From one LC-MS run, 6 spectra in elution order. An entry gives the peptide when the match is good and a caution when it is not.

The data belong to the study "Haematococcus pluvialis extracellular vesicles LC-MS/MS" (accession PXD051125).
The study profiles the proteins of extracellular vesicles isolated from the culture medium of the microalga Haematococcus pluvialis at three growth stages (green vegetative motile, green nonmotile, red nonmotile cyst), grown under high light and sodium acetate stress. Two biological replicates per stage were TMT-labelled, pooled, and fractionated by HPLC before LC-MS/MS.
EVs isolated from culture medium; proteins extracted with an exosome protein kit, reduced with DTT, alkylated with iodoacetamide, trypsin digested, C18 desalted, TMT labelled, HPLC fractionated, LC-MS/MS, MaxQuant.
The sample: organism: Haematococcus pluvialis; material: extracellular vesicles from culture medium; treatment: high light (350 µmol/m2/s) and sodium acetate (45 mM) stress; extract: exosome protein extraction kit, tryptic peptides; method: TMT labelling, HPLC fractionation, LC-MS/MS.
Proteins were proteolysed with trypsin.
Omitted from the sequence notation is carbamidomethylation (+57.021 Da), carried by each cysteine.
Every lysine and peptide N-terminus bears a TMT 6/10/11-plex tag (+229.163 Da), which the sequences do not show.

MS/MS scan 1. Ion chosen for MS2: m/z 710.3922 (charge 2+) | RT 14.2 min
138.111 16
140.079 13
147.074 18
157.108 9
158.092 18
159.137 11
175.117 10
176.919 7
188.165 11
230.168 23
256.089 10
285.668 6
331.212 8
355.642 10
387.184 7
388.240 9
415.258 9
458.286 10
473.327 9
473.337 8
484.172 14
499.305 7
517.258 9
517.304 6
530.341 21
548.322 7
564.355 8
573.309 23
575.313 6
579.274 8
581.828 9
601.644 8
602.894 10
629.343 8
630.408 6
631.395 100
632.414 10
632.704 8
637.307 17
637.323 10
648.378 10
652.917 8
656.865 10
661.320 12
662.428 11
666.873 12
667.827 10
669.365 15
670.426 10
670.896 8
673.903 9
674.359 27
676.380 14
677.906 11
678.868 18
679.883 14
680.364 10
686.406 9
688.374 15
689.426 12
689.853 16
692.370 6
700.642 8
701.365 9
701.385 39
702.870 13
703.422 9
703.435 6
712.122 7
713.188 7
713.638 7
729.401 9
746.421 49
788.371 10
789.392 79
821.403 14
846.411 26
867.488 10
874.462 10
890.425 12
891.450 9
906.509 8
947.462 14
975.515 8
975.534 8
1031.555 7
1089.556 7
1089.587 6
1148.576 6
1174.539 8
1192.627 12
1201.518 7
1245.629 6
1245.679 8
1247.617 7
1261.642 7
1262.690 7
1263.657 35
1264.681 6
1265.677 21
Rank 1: TGGAGTN[+0.9840]TGPK [99%]
Labelled peaks: 230.168 [intact tag], 331.212 [b1], 388.240 [b2], 473.327 [y2], 530.341 [y3], 573.309 [b5], 631.395 [y4], 674.359 [b6], 701.385 [precursor-H2O++], 729.401 [y5-NH3], 746.421 [y5], 789.392 [b7], 890.425 [b8], 947.462 [b9], 975.534 [y8], 1089.587 [y10]

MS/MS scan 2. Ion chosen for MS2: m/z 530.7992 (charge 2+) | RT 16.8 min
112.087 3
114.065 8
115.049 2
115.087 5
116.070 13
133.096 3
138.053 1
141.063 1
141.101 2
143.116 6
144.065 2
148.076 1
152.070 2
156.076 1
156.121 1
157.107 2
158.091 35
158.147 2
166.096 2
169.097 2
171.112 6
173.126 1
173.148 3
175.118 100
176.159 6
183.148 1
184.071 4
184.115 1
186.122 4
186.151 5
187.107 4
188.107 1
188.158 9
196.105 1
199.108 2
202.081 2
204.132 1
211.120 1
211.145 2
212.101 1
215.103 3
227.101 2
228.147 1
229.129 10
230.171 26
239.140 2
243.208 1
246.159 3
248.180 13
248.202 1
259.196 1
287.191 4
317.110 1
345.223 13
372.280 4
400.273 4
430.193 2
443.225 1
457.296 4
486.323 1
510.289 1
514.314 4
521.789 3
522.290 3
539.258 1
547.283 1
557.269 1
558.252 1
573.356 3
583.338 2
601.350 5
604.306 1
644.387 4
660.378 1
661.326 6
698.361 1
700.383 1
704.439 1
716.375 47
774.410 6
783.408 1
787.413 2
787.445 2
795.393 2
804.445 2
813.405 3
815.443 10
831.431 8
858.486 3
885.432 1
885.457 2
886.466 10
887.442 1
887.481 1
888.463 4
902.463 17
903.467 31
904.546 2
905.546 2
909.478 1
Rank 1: GIGGSDVAR [99%]
Labelled peaks: 112.087 [imm(R-NH3)], 115.049 [int. GG], 143.116 [int. IG-CO], 157.107 [y1-H2O], 158.091 [y1-NH3], 171.112 [int. IG], 175.118 [y1], 184.071 [int. GGS-H2O], 187.107 [int. DV-CO], 202.081 [int. GGS], 215.103 [int. DV], 228.147 [y2-H2O], 229.129 [y2-NH3], 230.171 [intact tag], 246.159 [y2], 259.196 [a1], 287.191 [b1], 317.110 [int. GGSD], 345.223 [y3], 372.280 [a2], 400.273 [b2], 443.225 [y4-NH3], 457.296 [b3], 486.323 [a4], 514.314 [b4], 521.789 [precursor-H2O++], 522.290 [precursor-NH3++], 547.283 [y5], 573.356 [a5], 583.338 [b5-H2O], 601.350 [b5], 604.306 [y6], 661.326 [y7], 698.361 [b6-H2O], 716.375 [b6], 774.410 [y8], 787.445 [a7], 815.443 [b7]

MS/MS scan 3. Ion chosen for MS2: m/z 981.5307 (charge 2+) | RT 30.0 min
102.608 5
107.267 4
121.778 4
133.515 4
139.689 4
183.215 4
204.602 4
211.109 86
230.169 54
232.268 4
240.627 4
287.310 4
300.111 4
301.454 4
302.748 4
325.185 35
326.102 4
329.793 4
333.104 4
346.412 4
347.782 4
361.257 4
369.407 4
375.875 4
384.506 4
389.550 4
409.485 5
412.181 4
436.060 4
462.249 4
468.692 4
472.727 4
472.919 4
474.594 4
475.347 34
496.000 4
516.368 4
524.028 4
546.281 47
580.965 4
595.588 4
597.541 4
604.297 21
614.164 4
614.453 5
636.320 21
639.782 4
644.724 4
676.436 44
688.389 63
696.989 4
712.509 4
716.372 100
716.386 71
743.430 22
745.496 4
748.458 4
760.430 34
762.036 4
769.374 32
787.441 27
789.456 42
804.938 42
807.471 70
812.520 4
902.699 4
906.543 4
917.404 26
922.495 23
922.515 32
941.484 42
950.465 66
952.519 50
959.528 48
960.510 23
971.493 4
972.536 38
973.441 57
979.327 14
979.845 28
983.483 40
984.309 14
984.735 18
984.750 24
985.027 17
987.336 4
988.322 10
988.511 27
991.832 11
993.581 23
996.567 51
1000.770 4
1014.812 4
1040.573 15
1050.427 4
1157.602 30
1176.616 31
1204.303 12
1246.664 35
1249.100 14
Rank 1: unknown

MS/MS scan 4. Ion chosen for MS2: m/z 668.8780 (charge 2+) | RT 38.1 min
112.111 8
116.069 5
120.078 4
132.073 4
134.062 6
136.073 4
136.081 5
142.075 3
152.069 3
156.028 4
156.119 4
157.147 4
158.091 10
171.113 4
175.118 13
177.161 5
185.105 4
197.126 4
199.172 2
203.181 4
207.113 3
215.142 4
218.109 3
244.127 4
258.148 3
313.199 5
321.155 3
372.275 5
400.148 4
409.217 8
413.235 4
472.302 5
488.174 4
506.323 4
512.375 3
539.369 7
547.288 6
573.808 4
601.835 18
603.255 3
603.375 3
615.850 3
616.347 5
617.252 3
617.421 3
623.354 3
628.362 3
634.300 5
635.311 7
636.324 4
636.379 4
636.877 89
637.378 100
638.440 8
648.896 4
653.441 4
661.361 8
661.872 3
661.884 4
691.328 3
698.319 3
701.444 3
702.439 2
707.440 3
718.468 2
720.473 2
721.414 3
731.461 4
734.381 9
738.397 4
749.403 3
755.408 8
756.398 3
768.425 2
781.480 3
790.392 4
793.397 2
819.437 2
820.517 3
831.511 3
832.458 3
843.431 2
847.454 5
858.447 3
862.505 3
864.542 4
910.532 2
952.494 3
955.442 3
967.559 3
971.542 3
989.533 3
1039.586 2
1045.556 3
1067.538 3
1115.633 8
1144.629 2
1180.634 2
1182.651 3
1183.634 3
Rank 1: M[+15.9949]LLVPEAYR [65%]; alternatively something unlisted [35%]
Labelled peaks: 136.073 [imm(Y)], 158.091 [y1-NH3], 175.118 [y1], 321.155 [y2-NH3], 409.217 [y3], 539.369 [b3-CH4SO], 603.375 [b3], 635.311 [y5], 636.877 [precursor-CH4SO++], 637.378 [precursor-CH4SO++ isotope], 638.440 [b4-CH4SO], 702.439 [b4], 734.381 [y6], 781.480 [b5-H2O], 1144.629 [b8-H2O]

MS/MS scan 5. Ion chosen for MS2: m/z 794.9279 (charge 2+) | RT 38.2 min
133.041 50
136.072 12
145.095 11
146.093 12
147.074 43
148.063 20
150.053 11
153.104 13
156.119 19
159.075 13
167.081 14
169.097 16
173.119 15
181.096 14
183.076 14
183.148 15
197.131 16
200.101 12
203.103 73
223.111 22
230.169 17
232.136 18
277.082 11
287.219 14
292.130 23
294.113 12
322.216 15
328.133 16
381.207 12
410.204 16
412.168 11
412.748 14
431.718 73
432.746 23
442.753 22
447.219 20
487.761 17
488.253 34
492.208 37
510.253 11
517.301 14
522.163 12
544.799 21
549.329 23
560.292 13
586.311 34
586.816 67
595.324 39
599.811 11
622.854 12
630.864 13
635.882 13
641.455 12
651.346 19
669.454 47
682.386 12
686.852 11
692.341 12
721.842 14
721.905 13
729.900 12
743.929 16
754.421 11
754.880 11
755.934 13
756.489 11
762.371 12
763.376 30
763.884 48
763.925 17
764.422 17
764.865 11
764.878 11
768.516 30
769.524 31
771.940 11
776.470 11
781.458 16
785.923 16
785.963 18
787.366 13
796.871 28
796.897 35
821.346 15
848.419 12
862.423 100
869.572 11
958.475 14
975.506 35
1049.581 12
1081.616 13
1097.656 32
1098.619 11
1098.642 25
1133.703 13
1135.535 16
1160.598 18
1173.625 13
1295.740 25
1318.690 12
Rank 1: VVQLVTNNPTM[+15.9949]Q [40%]; alternatively something unlisted [60%]
Labelled peaks: 147.074 [y1], 230.169 [intact tag], 277.082 [y2-NH3], 294.113 [y2], 492.208 [y4], 641.455 [a4], 669.454 [b4], 768.516 [b5], 785.923 [precursor-H2O++], 821.346 [y7], 869.572 [b6], 1097.656 [b8], 1295.740 [b10]

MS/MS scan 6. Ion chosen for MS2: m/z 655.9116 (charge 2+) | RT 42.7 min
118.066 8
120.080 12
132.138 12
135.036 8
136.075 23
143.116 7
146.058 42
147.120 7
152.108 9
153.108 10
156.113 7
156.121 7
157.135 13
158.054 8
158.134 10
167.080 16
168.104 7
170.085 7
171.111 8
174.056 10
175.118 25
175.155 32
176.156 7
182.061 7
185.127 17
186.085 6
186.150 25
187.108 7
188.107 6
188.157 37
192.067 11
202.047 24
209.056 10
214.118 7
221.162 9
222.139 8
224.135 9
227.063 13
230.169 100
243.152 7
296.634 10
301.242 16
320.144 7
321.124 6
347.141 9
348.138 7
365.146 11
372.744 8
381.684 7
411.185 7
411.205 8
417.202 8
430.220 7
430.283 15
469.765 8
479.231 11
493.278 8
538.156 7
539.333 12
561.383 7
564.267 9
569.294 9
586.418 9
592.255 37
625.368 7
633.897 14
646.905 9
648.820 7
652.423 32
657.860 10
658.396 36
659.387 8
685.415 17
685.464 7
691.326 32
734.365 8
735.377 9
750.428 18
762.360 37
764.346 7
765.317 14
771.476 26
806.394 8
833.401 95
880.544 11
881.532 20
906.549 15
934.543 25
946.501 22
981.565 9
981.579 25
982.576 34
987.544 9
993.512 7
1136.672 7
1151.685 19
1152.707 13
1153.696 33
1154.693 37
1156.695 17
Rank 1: VTLDLYK selected as M+1 [95%]
Labelled peaks: 136.075 [imm(Y)], 230.169 [intact tag], 301.242 [a1], 430.283 [b2], 539.333 [y2], 646.905 [precursor-NH3++], 652.423 [y3], 658.396 [b4], 750.428 [y4-NH3], 771.476 [b5], 880.544 [y5], 906.549 [a6], 934.543 [b6], 981.579 [y6], 982.576 [y6 isotope]